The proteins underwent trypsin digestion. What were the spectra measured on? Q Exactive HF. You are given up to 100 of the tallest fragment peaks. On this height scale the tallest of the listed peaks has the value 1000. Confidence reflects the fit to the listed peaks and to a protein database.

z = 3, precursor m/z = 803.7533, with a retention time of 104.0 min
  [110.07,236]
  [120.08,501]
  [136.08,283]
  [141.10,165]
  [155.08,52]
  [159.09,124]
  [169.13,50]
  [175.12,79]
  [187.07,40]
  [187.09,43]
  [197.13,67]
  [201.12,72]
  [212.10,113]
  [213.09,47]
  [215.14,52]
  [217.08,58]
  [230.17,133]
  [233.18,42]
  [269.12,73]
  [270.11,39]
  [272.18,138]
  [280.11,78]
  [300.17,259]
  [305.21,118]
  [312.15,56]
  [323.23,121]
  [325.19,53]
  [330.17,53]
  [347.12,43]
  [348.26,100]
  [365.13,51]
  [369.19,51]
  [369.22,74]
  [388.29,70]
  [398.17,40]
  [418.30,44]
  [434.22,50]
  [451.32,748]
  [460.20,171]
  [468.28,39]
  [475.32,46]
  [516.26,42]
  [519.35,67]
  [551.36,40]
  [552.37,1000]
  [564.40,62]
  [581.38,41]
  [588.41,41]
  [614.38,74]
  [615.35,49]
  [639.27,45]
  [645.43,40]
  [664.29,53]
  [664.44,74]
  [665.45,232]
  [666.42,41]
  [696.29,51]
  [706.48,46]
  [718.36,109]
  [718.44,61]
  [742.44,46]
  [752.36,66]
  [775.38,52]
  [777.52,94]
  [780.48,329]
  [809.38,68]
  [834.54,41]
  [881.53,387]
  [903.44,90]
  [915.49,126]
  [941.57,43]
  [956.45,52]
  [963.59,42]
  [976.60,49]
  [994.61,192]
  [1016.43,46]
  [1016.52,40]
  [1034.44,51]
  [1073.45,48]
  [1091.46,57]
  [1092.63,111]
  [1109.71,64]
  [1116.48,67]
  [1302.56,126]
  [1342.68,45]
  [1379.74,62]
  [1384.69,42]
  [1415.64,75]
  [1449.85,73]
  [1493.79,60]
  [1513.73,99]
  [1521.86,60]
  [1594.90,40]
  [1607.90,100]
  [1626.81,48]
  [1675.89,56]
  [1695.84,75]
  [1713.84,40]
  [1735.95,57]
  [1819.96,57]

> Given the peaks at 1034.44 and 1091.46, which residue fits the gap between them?
Gap: 57.02 | Match: glycine (G) | Residue mass: 57.02

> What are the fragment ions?
451.32 -> y1 +K[TMTpro]; 552.37 -> y2 +T; 665.45 -> y3 +I; 780.48 -> y4 +D; 881.53 -> y5 +T; 994.61 -> y6 +L; 300.17 -> b2 +IW; 460.20 -> b3 +C[Carbamidomethyl]; 664.29 -> b5 +FG; 1034.44 -> b9; 1091.46 -> b10 +G; 1302.56 -> b12 +PN; 1415.64 -> b13 +I; 976.60 -> y6-18; 1016.43 -> b9-18; 1073.45 -> b10-18; 272.18 -> a2; 155.08 -> int. GP; 197.13 -> int. LT-18; 212.10 -> int. PN; 213.09 -> int. PD; 215.14 -> int. LT; 217.08 -> int. TD; 269.12 -> int. GPN; 270.11 -> int. GPD; 312.15 -> int. LTD-18; 325.19 -> int. PNI; 330.17 -> int. LTD; 347.12 -> int. WC[Carbamidomethyl]; 365.13 -> int. C[Carbamidomethyl]FG; 120.08 -> imm F; 159.09 -> imm W; 305.21 -> whole tag

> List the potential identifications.
IWC[Carbamidomethyl]FGPDGTGPNILTDITK[TMTpro]
How sure: almost certain

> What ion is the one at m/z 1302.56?
Peak m/z 1302.56 -> b12: the first 12 residues (IWCFGPDGTGPN), charge 1+.

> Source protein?
Elongation factor 2 (Eef2, P05197), residues 649 to 667; number of other genes with the same peptide: 1.

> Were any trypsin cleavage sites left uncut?
None.